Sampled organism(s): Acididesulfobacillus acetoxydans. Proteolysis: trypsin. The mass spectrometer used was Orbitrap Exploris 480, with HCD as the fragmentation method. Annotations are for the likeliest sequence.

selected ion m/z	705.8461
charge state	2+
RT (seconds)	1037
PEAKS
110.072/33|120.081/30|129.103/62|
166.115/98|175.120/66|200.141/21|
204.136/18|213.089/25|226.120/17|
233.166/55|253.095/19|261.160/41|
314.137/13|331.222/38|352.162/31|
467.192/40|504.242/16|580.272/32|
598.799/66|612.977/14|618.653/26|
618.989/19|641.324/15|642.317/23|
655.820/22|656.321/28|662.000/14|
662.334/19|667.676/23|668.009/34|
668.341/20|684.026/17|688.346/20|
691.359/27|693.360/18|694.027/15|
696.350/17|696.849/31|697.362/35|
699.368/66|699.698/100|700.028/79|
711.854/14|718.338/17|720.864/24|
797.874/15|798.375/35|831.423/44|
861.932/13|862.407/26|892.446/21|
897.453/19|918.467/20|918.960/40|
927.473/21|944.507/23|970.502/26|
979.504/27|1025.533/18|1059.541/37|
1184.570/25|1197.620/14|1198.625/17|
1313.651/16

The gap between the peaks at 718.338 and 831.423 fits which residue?
With a residue mass of 113.084, leucine or isoleucine (L/I) matches the gap of 113.085.

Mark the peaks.
110.07 Imm-H
129.10 y1-H2O
204.14 y2
352.16 b3
467.19 b4
504.24 y5
580.27 b5
598.80 y11++
693.36 b6
696.85 p-H2O++
718.34 y7
831.42 y8
927.47 y9-NH3
944.51 y9
1059.54 y10

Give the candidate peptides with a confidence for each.
DVHDIIVDNGEGK
Posterior probability: 90%
Runners-up: none

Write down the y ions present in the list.
y2, y5, y7, y8, y9, y10 and y11.